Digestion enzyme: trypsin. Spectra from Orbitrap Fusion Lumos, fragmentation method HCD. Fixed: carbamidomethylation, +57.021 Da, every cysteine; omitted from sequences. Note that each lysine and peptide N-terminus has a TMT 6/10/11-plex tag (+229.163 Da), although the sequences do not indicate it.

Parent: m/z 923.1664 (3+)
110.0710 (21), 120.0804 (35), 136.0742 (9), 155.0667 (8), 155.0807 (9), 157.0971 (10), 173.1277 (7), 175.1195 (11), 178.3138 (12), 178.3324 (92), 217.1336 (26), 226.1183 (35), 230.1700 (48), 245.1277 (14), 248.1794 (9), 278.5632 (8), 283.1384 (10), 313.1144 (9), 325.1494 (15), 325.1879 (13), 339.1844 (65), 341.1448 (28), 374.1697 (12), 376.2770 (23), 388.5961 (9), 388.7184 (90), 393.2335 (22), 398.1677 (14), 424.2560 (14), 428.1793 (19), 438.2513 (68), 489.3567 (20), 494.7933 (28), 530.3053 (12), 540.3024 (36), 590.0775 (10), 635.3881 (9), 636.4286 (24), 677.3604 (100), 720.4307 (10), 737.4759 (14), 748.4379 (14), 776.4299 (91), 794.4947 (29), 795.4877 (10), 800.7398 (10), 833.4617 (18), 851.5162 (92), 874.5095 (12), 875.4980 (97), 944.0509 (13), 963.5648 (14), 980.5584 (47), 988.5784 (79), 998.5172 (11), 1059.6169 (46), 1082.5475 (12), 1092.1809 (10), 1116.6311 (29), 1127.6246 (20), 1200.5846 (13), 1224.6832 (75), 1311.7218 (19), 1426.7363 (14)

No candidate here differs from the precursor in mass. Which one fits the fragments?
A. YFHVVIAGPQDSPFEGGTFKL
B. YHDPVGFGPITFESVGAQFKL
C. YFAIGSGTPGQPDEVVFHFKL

Best fit: A

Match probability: 99%
Fragment matches:
489.3567 y2
636.4286 y3
737.4759 y4
794.4947 y5
851.5162 y6
980.5584 y7
1127.6246 y8
1224.6832 y9
1311.7218 y10
1426.7363 y11
393.2335 b1
540.3024 b2
677.3604 b3
339.1844 b3++
776.4299 b4
388.7184 b4++
875.4980 b5
438.2513 b5++
988.5784 b6
494.7933 b6++
1059.6169 b7
530.3053 b7++
1116.6311 b8
748.4379 a4
155.0807 int(GP)
217.1336 int(PF-CO)
226.1183 int(PQ)
245.1277 int(PF)
283.1384 int(GPQ)
341.1448 int(PQD)
374.1697 int(PFE)
398.1677 int(GPQD)
428.1793 int(PQDS)
110.0710 immonium H
120.0804 immonium F
136.0742 immonium Y
230.1700 whole tag